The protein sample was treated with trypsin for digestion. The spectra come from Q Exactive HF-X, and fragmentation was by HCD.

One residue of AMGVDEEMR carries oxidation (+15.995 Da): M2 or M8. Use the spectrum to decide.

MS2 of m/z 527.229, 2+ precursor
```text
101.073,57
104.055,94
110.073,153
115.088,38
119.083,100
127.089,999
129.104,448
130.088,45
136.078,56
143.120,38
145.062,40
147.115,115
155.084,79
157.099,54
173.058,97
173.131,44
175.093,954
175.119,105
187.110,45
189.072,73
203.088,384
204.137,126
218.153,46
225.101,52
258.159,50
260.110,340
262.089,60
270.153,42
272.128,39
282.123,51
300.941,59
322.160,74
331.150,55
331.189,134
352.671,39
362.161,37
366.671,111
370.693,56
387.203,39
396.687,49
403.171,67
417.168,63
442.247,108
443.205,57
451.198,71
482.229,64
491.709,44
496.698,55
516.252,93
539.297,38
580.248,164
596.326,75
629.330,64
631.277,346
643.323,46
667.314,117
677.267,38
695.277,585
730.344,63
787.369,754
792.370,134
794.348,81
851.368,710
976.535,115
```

Result: site M8, AMGVDEEM[+15.9949]R. Looking at b2 at 203.088, y5 at 695.277 and y7 at 851.368, the match is with M8, not with M2.

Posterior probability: 99%
Explained peaks: immonium M (104.055), a2 (175.093), y1 (175.119), b2 (203.088), y2-CH4SO (258.159), b3 (260.110), internal GVD (272.128), y2 (322.160), y3-CH4SO (387.203), internal MGVD (403.171), y8++ (491.709), y4-CH4SO (516.252), y4 (580.248), y5-CH4SO (631.277), y5-H2O (677.267), y5 (695.277), y6-CH4SO (730.344), y7-CH4SO (787.369), y6 (794.348), y7 (851.368)